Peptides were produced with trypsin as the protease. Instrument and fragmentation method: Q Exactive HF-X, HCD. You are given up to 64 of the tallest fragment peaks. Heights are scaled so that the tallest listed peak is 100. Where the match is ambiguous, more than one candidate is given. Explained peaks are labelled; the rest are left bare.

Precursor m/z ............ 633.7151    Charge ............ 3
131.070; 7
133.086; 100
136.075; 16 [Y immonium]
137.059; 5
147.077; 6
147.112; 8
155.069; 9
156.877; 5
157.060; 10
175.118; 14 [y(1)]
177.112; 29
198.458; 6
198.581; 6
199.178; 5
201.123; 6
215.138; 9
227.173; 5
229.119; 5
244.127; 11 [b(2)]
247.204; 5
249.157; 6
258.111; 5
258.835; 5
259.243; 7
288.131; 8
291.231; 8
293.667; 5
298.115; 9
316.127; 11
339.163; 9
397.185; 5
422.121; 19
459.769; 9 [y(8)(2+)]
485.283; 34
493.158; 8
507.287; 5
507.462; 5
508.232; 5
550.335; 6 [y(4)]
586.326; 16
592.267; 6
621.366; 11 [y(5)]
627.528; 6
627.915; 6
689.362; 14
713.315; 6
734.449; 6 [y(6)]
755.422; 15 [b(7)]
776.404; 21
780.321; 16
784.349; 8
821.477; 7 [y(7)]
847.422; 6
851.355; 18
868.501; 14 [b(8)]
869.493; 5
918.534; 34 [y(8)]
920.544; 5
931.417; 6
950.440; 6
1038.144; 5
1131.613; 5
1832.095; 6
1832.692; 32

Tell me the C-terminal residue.
The residue is arginine (R).

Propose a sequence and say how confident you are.
KDVILADLLPSLAVYLR (0.99)

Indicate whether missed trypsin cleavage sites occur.
Total missed: 1 (after K1).